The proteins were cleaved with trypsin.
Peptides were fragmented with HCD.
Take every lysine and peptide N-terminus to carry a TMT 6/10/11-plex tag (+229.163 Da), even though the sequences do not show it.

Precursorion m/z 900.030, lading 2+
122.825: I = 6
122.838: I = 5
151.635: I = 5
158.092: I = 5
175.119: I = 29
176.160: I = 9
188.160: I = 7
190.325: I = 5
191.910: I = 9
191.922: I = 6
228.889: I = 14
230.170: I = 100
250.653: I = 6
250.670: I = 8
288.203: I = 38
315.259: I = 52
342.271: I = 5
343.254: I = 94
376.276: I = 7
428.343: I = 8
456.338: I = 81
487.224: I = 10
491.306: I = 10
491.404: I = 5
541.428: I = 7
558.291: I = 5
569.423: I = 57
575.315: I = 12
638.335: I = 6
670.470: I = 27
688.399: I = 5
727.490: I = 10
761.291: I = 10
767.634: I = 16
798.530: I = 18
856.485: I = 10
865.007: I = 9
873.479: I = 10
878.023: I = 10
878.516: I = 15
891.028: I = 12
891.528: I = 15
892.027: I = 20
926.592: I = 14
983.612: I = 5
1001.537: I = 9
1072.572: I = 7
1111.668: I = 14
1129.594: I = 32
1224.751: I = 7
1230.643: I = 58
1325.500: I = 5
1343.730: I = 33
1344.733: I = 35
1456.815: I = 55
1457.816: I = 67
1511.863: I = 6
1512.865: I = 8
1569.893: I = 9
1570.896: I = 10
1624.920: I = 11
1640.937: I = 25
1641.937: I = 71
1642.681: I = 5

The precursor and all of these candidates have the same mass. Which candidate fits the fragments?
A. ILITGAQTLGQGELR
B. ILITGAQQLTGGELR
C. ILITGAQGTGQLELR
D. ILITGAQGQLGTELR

Choose D, ILITGAQGQLGTELR.

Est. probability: 0.99
Interpreted peaks:
175.119  y_1+
288.203  y_2+
575.315  y_5+
688.399  y_6+
873.479  y_8+
1001.537  y_9+
1072.572  y_10+
1129.594  y_11+
1230.643  y_12+
1343.730  y_13+
1456.815  y_14+
343.254  b_1+
456.338  b_2+
569.423  b_3+
670.470  b_4+
727.490  b_5+
798.530  b_6+
926.592  b_7+
983.612  b_8+
1111.668  b_9+
1224.751  b_10+
1511.863  b_13+
158.092  y_1-NH3+
558.291  y_5-NH3+
315.259  a_1+
428.343  a_2+
541.428  a_3+
891.028  parent-H2O++
891.528  parent-NH3++
230.170  intact tag
892.027  parent-NH3++ M+1
1344.733  y_13+ M+1
1457.816  y_14+ M+1
1512.865  b_13+ M+1